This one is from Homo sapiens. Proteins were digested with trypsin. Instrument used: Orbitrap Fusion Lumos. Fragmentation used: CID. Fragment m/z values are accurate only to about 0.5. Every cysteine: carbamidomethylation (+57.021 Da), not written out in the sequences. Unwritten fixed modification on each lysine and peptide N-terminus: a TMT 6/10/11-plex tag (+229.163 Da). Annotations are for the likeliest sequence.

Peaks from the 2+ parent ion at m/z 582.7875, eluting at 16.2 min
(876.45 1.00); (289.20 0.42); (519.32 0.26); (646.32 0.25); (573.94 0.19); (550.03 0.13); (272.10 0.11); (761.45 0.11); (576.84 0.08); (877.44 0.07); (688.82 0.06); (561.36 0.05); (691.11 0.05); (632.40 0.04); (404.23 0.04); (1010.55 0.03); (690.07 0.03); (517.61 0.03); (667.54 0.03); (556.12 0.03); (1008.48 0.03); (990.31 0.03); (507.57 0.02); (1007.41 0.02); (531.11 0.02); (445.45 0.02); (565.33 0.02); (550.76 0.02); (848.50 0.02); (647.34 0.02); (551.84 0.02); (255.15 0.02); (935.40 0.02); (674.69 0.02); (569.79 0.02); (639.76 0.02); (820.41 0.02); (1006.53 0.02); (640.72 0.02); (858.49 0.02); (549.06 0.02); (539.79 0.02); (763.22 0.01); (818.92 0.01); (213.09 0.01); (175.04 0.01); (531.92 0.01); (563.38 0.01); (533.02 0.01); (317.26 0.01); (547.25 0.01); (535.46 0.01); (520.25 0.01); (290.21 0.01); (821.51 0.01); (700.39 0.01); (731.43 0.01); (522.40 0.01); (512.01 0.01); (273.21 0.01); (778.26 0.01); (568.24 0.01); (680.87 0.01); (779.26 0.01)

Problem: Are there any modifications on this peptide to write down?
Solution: Nope.

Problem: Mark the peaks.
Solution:
ion	m/z
y(2)-NH3+	272.10
y(2)+ or a(1)+	289.20
b(3)+	519.32
b(3)+ M+1	520.25
precursor-H2O++	573.94
b(4)+	632.40
y(5)+	646.32
y(5)+ M+1	647.34
b(5)+ or y(6)+	761.45
b(6)+	876.45
b(6)+ M+1	877.44

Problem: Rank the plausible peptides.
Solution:
1. SSDLEDNR - very high, 99%

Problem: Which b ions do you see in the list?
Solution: b3, b4 and b6.

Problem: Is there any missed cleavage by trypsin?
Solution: None present.

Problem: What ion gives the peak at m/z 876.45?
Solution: m/z 876.45 is identified as b(6)+, representing the first 6 residues (SSDLED), charge 1+.

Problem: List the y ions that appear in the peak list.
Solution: y5.